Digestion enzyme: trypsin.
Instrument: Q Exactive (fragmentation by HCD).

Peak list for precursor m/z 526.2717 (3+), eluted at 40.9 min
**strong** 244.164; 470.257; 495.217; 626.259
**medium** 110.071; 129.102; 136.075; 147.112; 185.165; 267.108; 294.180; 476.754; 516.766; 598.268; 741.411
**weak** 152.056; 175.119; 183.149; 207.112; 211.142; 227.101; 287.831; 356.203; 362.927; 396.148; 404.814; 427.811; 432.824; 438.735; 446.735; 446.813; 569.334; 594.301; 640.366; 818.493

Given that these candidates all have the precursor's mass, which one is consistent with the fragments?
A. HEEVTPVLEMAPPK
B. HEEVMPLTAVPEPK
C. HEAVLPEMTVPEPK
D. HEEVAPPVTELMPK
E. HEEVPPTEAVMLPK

B fits best. Matched b and y fragment ions: 5 for A, 10 for B, 5 for C, 5 for D and 6 for E.

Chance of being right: 0.99
Assigned peaks: 626.26 -> b5, 244.16 -> y2, 470.26 -> y4, 495.22 -> b4, 741.41 -> y7, 110.07 -> immonium H, 129.10 -> y1-H2O, 267.11 -> b2, 147.11 -> y1, 396.15 -> b3, 640.37 -> y6, 227.10 -> int(PE), 569.33 -> y5, 211.14 -> int(PL), 183.15 -> int(PL-CO)